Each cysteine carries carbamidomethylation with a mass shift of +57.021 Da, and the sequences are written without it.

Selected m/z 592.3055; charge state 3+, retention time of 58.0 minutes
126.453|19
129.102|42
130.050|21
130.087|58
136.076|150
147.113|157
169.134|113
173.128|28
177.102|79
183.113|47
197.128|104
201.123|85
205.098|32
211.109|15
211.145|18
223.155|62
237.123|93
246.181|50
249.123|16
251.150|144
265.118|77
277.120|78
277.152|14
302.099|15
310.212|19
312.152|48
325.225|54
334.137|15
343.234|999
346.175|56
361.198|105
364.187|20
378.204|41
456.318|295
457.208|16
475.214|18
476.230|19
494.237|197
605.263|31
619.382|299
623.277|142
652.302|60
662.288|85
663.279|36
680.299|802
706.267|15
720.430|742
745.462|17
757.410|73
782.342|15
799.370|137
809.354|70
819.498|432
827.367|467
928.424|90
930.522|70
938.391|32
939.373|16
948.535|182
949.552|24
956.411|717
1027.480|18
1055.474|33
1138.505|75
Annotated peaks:
147.113  y1
246.181  y2
343.234  y3
456.318  y4
619.382  y5
720.430  y6
819.498  y7
948.535  y8
251.150  b2
494.237  b4
623.277  b5
680.299  b6
827.367  b7
956.411  b8
1055.474  b9
129.102  y1-H2O
130.087  y1-NH3
325.225  y3-H2O
930.522  y8-H2O
361.198  b3-H2O
605.263  b5-H2O
662.288  b6-H2O
663.279  b6-NH3
809.354  b7-H2O
938.391  b8-H2O
1138.505  b10-H2O
223.155  a2
652.302  a6
799.370  a7
1027.480  a9
169.134  internal PV-CO
173.128  internal VT-CO
177.102  internal GF-CO
183.113  internal VT-H2O
197.128  internal PV
201.123  internal VT
205.098  internal GF
211.145  internal LP
237.123  internal TY-CO
249.123  internal FE-CO
265.118  internal TY
277.120  internal FE
277.152  internal YL
302.099  internal DEG
310.212  internal LPV
334.137  internal EGF
346.175  internal VTY-H2O
364.187  internal VTY
378.204  internal TYL
136.076  Imm-Y
Best match: HLQDEGFEVTYLPVK
Estimated confidence: 0.99
PTMs: none; Calculated mass: 1773.8938 Da; Share of listed intensity explained: 95%; Cleavages seen: 12 of 14; Source protein: cysteine desulfurase (SMACR_07518, A0A8S8ZY65); Location: 214-228; Order not fixed by the main ion series: H1-L2, Q3-D4

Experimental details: The sample was sourced from Sordaria macrospora. Sample conditions: strain: R19027 (wild type); genotype: wild type; genome: PRJNA391581; material: mycelium; time: 7 days; medium: BMM liquid medium; method: trypsin digestion, pH 8. The proteins had been digested by trypsin.